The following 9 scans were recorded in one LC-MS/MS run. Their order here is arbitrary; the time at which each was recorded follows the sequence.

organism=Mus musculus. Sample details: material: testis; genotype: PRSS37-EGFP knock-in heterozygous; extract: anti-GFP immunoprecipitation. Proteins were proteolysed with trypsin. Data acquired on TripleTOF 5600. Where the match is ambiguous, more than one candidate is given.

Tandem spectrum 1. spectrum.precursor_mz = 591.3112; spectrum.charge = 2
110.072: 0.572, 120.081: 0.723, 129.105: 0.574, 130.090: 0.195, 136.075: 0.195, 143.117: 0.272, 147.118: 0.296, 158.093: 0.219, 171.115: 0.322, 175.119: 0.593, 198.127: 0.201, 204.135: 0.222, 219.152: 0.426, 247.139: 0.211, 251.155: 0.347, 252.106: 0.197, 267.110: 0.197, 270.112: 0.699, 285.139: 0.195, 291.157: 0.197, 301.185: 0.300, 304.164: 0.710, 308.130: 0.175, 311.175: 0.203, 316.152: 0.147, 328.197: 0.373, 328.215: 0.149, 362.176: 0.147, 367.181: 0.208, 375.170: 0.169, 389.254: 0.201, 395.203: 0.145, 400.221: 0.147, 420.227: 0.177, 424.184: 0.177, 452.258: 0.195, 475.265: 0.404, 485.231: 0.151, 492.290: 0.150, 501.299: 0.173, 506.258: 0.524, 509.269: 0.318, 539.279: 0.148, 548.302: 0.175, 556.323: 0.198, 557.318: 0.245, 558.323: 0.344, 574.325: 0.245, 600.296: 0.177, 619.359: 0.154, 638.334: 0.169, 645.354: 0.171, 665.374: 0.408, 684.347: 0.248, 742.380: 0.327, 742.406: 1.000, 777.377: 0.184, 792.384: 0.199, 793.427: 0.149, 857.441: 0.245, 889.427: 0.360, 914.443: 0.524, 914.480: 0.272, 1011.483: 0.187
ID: GIPGDPSGPLSGK
Conf.: 99%
Matched peaks:
a2	143.117
b2	171.115
y2	204.135
y5	501.299
y11++	506.258
internal PSGPLS	539.279
y6	558.323
y7	645.354
y8	742.406
y9	857.441
y10	914.443
Recorded at 31.3 min

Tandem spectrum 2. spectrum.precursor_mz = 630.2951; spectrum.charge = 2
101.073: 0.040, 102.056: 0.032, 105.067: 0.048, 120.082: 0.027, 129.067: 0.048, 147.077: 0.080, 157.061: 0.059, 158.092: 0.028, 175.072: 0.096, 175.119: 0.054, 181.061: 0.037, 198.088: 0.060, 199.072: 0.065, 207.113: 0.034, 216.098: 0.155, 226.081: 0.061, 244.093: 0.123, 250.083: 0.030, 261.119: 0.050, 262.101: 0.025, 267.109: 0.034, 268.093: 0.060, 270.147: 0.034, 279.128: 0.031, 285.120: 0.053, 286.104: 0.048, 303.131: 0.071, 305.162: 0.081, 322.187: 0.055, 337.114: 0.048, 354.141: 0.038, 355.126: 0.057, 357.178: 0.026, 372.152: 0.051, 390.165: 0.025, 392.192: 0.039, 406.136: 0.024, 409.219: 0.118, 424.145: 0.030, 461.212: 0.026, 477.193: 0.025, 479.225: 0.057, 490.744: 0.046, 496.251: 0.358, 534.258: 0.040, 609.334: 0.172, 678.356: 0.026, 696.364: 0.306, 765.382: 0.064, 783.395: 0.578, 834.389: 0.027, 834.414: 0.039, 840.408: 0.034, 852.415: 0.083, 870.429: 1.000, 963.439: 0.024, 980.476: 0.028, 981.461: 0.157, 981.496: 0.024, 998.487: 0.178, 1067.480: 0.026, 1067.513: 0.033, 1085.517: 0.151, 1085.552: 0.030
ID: SSSQSSSLSSFR
Conf.: 99%
Matched peaks:
imm. F	120.082
a2	147.077
b2-H2O	157.061
y1-NH3	158.092
b2	175.072
y1	175.119
internal SQ-H2O	198.088
internal SQ	216.098
b3-H2O	244.093
b3	262.101
internal SSQ-H2O	285.120
internal SSQ	303.131
y2-NH3	305.162
y2	322.187
b4-H2O	372.152
b4	390.165
y3-NH3	392.192
y3	409.219
b5	477.193
y4-NH3	479.225
y9-H2O++	490.744
y4	496.251
y10-H2O++	534.258
y5	609.334
y6-H2O	678.356
y6	696.364
y7-H2O	765.382
y7	783.395
y8-H2O	852.415
y8	870.429
y9-H2O	980.476
y9-NH3	981.461
y9	998.487
y10-H2O	1067.513
y10	1085.517
Recorded at 24.4 min

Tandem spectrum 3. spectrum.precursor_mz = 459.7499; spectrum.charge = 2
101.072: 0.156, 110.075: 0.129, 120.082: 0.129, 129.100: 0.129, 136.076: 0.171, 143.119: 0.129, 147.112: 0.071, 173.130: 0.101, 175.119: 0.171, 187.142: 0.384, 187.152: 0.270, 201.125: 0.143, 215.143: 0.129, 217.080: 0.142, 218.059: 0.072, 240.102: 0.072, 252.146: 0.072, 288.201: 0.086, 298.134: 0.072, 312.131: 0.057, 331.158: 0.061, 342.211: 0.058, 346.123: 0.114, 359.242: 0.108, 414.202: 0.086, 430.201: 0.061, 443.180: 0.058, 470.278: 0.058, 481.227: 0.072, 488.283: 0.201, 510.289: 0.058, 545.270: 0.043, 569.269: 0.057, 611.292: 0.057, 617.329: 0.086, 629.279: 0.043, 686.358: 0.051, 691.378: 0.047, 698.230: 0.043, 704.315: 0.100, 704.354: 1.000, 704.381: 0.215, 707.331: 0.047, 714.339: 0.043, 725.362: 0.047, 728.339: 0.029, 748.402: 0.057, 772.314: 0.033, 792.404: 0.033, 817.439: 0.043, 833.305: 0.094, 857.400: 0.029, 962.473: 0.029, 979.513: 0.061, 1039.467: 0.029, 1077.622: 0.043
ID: TLSEEAIR
Conf.: 99%
Matched peaks:
y1	175.119
a2	187.142
b2	215.143
y2	288.201
y3-NH3	342.211
internal SEE	346.123
y3	359.242
y4-H2O	470.278
y4	488.283
y5	617.329
y6-H2O	686.358
y6	704.354
y7	817.439
Recorded at 21.6 min

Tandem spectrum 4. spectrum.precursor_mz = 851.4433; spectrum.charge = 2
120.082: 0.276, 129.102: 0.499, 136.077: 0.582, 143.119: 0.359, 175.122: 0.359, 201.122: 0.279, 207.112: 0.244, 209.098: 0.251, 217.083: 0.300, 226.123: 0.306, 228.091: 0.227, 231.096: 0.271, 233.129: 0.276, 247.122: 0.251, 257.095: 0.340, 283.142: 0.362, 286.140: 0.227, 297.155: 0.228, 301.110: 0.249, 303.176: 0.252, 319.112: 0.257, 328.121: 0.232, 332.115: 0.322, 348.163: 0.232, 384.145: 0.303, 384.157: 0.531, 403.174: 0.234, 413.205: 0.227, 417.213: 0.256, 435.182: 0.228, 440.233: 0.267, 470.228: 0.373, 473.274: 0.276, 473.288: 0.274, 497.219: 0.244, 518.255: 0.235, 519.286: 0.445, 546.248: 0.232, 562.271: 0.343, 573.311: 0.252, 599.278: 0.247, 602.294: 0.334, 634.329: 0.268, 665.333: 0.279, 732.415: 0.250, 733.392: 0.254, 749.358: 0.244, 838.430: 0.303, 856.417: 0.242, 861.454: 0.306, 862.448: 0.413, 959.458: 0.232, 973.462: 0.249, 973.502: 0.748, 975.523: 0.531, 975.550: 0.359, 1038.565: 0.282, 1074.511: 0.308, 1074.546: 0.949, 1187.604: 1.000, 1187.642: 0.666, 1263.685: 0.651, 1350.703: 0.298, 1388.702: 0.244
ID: ETNGLLTEELEGLQR
Conf.: 99%
Matched peaks:
y1	175.122
b2	231.096
y2	303.176
b3-NH3	328.121
b4-H2O	384.157
y4	473.288
y8	973.502
y9	1074.546
y10	1187.642
Recorded at 59.8 min

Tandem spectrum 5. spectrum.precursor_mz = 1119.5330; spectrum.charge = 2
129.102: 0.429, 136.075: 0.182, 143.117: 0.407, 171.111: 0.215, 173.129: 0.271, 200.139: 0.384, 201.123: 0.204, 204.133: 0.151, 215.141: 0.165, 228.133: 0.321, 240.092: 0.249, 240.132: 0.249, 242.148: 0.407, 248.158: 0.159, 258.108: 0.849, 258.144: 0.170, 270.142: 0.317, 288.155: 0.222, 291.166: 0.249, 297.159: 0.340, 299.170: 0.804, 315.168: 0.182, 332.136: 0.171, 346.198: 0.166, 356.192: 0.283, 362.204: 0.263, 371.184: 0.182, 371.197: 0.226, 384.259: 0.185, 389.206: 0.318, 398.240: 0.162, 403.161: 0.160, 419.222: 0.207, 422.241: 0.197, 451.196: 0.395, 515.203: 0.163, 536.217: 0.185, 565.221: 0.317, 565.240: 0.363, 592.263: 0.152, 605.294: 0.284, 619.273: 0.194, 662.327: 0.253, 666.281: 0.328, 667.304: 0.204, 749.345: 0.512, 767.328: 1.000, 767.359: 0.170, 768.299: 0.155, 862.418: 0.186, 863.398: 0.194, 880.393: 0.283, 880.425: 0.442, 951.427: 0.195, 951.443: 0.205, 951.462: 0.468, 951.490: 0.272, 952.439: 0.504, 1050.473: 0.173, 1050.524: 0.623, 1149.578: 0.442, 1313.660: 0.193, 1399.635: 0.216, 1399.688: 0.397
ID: SSTIYGTESYVVALTTNC[+57.0215]SGK
Conf.: 99%
Matched peaks:
y1-H2O	129.102
imm. Y	136.075
y2	204.133
b3-H2O	258.108
y3	291.166
b4-H2O	371.197
b4	389.206
y4	451.196
y5	565.240
y6	666.281
y7	767.328
y8-H2O	862.418
y8-NH3	863.398
y8	880.425
y9	951.462
y10	1050.524
y11	1149.578
y13	1399.688
Recorded at 60.7 min

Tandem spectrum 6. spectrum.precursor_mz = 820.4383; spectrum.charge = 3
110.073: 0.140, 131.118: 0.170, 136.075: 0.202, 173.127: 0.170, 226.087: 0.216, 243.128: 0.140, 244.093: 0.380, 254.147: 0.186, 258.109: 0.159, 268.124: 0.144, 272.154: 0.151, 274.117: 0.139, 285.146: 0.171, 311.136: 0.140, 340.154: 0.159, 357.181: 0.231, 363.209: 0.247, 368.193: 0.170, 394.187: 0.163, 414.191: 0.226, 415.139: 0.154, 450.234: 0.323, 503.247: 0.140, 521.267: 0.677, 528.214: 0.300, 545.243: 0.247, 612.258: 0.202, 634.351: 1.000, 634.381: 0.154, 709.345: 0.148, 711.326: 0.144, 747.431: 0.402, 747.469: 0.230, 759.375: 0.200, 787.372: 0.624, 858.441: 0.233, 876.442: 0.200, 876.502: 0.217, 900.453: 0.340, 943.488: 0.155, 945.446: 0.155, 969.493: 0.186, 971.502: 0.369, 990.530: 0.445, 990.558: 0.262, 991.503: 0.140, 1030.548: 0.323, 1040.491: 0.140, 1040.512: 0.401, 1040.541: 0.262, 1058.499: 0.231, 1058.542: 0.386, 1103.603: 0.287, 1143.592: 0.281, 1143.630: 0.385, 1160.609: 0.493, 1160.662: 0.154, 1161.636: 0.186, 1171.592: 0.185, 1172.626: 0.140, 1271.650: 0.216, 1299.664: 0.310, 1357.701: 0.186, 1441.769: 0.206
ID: LC[+57.0215]DRLELASLQGLNEILASSTR
Conf.: 99%
Matched peaks:
internal NE	244.093
b2	274.117
b6++	394.187
y4	450.234
y5-H2O	503.247
y5	521.267
b4-NH3	528.214
b4	545.243
y6	634.351
y7	747.431
a6	759.375
b6	787.372
b7	900.453
b8	971.502
y9	990.530
b9-H2O	1040.512
b19-NH3++	1040.541
b9	1058.542
y10	1103.603
y11-NH3	1143.592
y11	1160.609
b10	1171.592
y12-NH3	1271.650
b11	1299.664
Recorded at 67.7 min

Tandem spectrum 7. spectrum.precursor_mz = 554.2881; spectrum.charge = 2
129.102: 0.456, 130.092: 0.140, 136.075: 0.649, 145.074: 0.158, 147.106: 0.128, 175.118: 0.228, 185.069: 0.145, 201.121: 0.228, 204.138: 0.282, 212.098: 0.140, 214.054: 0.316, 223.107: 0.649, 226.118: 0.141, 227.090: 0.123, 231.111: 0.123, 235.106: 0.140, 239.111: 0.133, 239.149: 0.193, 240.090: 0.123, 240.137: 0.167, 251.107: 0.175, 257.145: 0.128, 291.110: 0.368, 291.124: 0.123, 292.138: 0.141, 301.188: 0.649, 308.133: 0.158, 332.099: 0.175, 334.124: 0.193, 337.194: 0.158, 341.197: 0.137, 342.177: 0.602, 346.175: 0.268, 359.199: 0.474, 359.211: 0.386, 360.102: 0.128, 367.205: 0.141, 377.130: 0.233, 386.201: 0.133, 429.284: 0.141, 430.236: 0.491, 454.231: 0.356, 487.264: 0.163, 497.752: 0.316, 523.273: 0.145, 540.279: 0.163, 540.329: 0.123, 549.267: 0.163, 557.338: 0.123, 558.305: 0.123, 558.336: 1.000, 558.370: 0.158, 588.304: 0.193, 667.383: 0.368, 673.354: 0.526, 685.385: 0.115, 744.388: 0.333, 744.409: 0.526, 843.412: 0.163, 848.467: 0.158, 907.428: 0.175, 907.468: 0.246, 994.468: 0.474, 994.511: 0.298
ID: ISYADKAPSR
Conf.: 99%
Matched peaks:
imm. Y	136.075
y1	175.118
b2	201.121
y3-H2O	341.197
y3-NH3	342.177
b3-H2O	346.175
y3	359.199
internal ADKA	386.201
y4	430.236
y8++	454.231
y9++	497.752
y5-H2O	540.329
y5	558.336
y6	673.354
y7	744.409
y8	907.468
y9	994.511
Recorded at 14.7 min

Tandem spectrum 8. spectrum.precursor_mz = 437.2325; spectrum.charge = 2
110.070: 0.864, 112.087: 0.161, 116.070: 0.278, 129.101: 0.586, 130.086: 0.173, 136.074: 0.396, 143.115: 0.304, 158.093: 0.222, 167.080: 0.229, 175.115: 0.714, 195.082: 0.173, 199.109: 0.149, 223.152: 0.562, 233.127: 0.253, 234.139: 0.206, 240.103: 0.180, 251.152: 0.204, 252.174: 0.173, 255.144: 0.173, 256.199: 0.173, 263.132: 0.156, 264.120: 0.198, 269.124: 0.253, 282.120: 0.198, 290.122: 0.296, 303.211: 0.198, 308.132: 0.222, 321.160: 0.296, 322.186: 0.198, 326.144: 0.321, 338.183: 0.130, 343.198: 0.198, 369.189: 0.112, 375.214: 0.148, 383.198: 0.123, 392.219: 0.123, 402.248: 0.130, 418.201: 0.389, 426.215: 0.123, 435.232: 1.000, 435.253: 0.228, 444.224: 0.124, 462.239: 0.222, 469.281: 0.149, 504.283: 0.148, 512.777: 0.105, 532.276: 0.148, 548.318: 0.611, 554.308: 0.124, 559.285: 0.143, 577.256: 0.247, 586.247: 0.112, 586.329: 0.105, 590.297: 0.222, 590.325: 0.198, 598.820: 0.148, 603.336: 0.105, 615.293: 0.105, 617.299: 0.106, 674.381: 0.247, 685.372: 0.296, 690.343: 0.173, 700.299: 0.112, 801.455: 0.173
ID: STHIPYR
Conf.: 90%
Matched peaks:
imm. H	110.070
imm. R-NH3	112.087
imm. Y	136.074
y1-NH3	158.093
b3-H2O	308.132
y2-NH3	321.160
b3	326.144
y2	338.183
y5++	343.198
y3-NH3	418.201
y3	435.232
y4	548.318
y5	685.372
Recorded at 14.8 min

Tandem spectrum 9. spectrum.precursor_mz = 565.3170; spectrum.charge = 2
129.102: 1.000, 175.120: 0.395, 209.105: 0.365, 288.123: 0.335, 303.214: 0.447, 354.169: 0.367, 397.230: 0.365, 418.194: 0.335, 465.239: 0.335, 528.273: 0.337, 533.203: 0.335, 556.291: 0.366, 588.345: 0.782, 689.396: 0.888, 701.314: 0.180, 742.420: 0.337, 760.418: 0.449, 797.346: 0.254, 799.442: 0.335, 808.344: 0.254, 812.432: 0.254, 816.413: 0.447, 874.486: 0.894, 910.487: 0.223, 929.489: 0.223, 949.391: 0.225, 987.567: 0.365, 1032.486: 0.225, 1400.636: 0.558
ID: AALNATDAVKR
Conf.: 99%
Matched peaks:
y1	175.120
y2	303.214
y5	588.345
y6	689.396
y7-H2O	742.420
y7	760.418
y8	874.486
y9	987.567
Recorded at 17.3 min